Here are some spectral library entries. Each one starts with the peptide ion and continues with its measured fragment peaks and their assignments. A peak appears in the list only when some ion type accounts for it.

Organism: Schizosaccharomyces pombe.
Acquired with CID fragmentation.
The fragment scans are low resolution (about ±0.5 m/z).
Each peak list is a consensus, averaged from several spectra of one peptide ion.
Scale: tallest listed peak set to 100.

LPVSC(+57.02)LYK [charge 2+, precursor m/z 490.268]
183.10;4 "a2+"
211.10;7 "b2+"
385.20;4 "y6++"
433.70;100 "y7++"
481.50;18 "precursor-H2O++"
583.20;3 "y4+"
670.30;26 "y5+ or b6+"
769.30;42 "y6+"
770.30;10 "y6+ iso1"
833.40;3 "b7+"
866.30;19 "y7+"
867.40;5 "y7+ iso1"
Chance of being right: 99%

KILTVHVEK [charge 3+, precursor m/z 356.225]
129.10;9 "y1-H2O+"
147.20;5 "y1+"
256.70;11 "y4++"
346.60;30 "b6++"
350.60;100 "precursor-H2O+++"
375.20;10 "y3+"
413.40;34 "y7++"
452.20;18 "b8-H2O++ or b8-NH3++"
470.00;37 "y8++"
512.40;6 "y4+"
555.30;2 "b5+"
611.40;3 "y5+"
712.30;10 "y6+"
Chance of being right: 99%

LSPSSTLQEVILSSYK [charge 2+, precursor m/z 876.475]
397.30;3 "y3+"
484.40;6 "y4+"
597.40;6 "y5+"
598.50;1 "y5+ iso1"
710.50;5 "y6+"
711.60;2 "y6+ iso1"
767.70;8 "y14-H2O++"
776.50;100 "y14++"
809.70;4 "y7+"
810.70;2 "y7+ iso1"
820.20;4 "y15++"
867.60;6 "precursor-H2O++"
938.40;6 "y8+"
939.50;3 "y8+ iso1"
1042.60;3 "b10+"
1043.60;1 "b10+ iso1"
1066.50;9 "y9+"
1067.60;4 "y9+ iso1"
1155.60;3 "b11+"
1156.60;2 "b11+ iso1"
1179.60;5 "y10+"
1180.70;2 "y10+ iso1"
1268.60;4 "b12+"
1269.60;2 "b12+ iso1"
1280.70;4 "y11+"
1281.70;2 "y11+ iso1"
1367.70;4 "y12+"
1368.70;2 "y12+ iso1"
Chance of being right: 99%

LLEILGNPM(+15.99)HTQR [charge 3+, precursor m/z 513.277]
227.10;9 "b2+"
356.20;4 "b3+"
469.20;10 "b4+"
478.90;67 "y8++"
535.20;21 "y9++"
582.40;13 "b5+"
591.80;27 "y10++"
647.30;12 "y11-H2O++"
656.40;100 "y11++"
785.30;3 "y6+"
Chance of being right: 99%

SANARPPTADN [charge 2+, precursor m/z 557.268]
248.20;4 "y2+"
273.20;5 "b3+"
344.20;12 "b4+"
472.40;15 "a5+"
478.40;10 "y9++"
596.30;7 "y6-H2O+"
597.30;13 "b6+"
598.40;3 "b6+ iso1"
614.30;100 "y6+"
615.40;18 "y6+ iso1"
770.30;10 "y7+"
771.40;4 "y7+ iso1"
795.50;7 "b8+"
823.40;4 "y8-H2O+"
824.50;4 "y8-NH3+"
841.50;8 "y8+"
866.50;11 "b9+"
955.50;8 "y9+"
981.50;9 "b10+"
982.40;4 "b10+ iso1"
Chance of being right: 99%